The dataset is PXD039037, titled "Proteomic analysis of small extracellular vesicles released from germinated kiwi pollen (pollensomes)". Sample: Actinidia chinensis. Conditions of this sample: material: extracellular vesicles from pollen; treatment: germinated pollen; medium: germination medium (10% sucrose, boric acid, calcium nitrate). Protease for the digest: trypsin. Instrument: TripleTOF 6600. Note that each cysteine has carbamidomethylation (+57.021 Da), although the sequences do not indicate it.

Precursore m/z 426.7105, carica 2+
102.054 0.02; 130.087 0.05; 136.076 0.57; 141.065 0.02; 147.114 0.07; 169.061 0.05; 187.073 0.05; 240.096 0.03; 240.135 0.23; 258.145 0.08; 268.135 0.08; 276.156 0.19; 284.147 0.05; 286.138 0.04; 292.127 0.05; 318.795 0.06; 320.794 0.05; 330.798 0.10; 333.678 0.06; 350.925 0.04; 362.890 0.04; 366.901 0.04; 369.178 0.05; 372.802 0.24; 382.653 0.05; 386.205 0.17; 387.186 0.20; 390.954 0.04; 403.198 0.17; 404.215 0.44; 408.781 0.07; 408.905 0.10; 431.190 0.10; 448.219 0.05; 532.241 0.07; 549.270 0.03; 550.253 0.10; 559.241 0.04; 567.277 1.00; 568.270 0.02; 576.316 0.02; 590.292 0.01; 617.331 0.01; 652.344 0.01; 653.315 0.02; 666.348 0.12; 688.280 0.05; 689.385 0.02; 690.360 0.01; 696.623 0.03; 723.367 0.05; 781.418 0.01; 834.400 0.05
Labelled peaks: 147.114 is y1, 276.156 is y2, 404.215 is y3, 567.277 is y4, 284.147 is y4++, 666.348 is y5, 333.678 is y5++, 723.367 is y6, 187.073 is b2, 286.138 is b3, 130.087 is y1-NH3, 386.205 is y3-H2O, 387.186 is y3-NH3, 549.270 is y4-H2O, 550.253 is y4-NH3, 169.061 is b2-H2O, 431.190 is b4-H2O, 559.241 is b5-H2O, 102.054 is a1, 258.145 is a3, 292.127 is internal YQ, 448.219 is internal GVYQ, 136.076 is imm. Y
Candidate sequences:
1) EGVYQEK	secure
Elemental formula: C37H57N9O14
Calculated monoisotopic mass: 851.4025 Da
Mass error: +4.6 ppm
Matched intensity: 67%
Backbone bonds with an ion: 6 of 6
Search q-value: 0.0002
Protein: Pectinesterase (CEY00_Acc11094, A0A2R6R310)
Protein's organism: Actinidia chinensis
Precursor neutral mass: 851.406 Da